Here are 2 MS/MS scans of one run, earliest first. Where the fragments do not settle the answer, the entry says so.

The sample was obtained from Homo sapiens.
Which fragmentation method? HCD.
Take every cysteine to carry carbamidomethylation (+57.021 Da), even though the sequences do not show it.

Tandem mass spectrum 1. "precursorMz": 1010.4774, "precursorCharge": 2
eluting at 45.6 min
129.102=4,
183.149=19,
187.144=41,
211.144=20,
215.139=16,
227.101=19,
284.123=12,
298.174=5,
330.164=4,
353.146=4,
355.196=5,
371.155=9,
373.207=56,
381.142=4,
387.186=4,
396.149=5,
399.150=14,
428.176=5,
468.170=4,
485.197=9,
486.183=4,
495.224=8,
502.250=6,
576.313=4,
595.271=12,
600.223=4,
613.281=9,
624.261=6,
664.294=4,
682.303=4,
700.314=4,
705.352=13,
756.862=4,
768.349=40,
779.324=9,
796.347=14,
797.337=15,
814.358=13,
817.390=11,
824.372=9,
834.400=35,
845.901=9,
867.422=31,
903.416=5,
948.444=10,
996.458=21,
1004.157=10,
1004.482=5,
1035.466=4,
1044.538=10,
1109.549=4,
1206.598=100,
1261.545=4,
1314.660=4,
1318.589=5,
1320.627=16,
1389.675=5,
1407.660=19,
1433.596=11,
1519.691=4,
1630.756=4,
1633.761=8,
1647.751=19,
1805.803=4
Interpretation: TLDGPESNPLEVHEEPLSG (high, 99%)
Molecular formula: C86H134N22O34
Monoisotopic mass: 2018.9433 Da
Share of listed intensity explained: 79%
Species: Homo sapiens
Peak annotations:
y11: 1206.598
y4: 373.207
a2: 187.144
y7: 768.349
y8: 867.422
y9: 996.458
internal PL: 211.144
y13: 1407.660
b15: 1647.751
internal PL-CO: 183.149
internal PE: 227.101
b2: 215.139
y12: 1320.627
b8-NH3: 797.337
b8-H2O: 796.347
internal DGPE: 399.150
b8: 814.358
internal PLEVHE: 705.352
internal GPE: 284.123
b6-H2O: 595.271
y15++: 817.390
internal GPES: 371.155
y16++: 845.901
b6: 613.281
b15++: 824.372
y15: 1633.761
y5: 502.250
y17++: 903.416
internal PESN: 428.176
y4-H2O: 355.196
internal PLS: 298.174
b13: 1389.675
internal HEE: 396.149
b7-H2O: 682.303
y17: 1805.803
b4: 387.186
y10: 1109.549
y14-NH3: 1519.691
internal PLEVH: 576.313
b7: 700.314
b3: 330.164

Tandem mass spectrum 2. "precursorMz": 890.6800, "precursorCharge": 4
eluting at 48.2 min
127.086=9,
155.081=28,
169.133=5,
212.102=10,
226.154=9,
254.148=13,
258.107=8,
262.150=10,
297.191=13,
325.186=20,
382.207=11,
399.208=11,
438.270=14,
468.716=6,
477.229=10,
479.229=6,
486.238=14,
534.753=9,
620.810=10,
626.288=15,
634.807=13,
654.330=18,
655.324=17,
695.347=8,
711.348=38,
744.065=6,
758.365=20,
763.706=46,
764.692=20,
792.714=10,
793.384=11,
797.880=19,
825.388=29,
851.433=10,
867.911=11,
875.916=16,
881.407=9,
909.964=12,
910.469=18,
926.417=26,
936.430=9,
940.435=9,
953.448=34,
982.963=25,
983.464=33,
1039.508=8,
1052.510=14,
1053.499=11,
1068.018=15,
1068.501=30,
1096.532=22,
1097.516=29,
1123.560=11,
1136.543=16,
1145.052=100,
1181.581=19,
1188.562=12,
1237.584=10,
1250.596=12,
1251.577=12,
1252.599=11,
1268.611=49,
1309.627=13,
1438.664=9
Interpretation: PVQEDKGEQ(deam)LSPGGLLCGVGVEGEAVQNGPASHSR (medium, 70%); else PVQEDKGEQLSPGGLLCGVGVEGEAVQNGPASHSR picked at isotope +1 (very low, 15%)
Species: Homo sapiens
Peak annotations, assuming the first:
y7: 711.348
y9: 953.448
b19++: 983.464
y22++: 1097.516
y8: 825.388
b3: 325.186
y16++: 797.880
y6: 654.330
b12++: 655.324
y18++: 875.916
y10: 1052.510
y4: 486.238
internal PGGLL: 438.270
a3: 297.191
b12: 1309.627
y11: 1123.560
y12: 1252.599
y3: 399.208
y9++: 477.229
internal PGG: 212.102
y2: 262.150
y9-NH3: 936.430
y14: 1438.664
internal GEA: 258.107
y9-NH3++: 468.716
a2: 169.133